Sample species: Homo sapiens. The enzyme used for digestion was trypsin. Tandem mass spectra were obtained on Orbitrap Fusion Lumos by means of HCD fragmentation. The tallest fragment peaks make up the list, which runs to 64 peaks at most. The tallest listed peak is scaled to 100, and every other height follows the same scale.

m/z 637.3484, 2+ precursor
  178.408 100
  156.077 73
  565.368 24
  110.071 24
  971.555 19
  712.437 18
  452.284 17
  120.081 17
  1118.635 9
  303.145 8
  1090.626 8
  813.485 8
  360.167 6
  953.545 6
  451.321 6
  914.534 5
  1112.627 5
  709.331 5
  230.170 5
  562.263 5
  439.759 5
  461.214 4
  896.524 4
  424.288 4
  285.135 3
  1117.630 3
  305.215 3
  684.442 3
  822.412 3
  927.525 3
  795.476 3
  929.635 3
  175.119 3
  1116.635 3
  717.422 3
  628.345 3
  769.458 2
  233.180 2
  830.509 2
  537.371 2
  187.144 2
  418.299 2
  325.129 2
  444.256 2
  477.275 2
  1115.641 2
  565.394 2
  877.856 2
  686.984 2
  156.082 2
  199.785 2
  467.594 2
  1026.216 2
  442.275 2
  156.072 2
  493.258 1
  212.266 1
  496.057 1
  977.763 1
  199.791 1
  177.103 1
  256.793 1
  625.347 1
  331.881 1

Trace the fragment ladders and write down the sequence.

The uncharged mass of the precursor at m/z 637.3484 (2+) is 1272.682 Da.

y ladder as read from the C-terminus, with water plus a proton (19.018) as the base:
y1 156.077: +137.059 = H
y2 303.145: +147.068 = F
y3 360.167: +57.022 = G
y4 461.214: +101.047 = T
y5 562.263: +101.049 = T
y6 709.331: +147.068 = F
y7 822.412: +113.081 = L/I
Whole peptide (MH+) minus the last y ion: 451.28 = F with the terminal +304.21

b ions, from the N-terminus, starting at a proton (1.007):
b1 452.284: +451.277 = F with the terminal +304.21
b2 565.368: +113.084 = L/I
b3 712.437: +147.069 = F
b4 813.485: +101.048 = T
b5 914.534: +101.049 = T
b6 971.555: +57.021 = G
Spacing between the final b ion and MH+ minus water: 284.12 = a gap that fits F + H (order open)

Sequence matched: (+304.21)-FLFTTGFH (theoretical mass 1272.683 Da). The ladders do not distinguish L from I.

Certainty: 99%
Assignments:
mz,ion
110.07,immonium H
120.08,immonium F
156.08,y1
285.14,y2-H2O
303.15,y2
305.22,intact tag
360.17,y3
424.29,a1
452.28,b1
461.21,y4
537.37,a2
562.26,y5
565.37,b2
628.35,precursor-H2O^2
684.44,a3
709.33,y6
712.44,b3
795.48,b4-H2O
813.49,b4
822.41,y7
896.52,b5-H2O
914.53,b5
953.55,b6-H2O
971.56,b6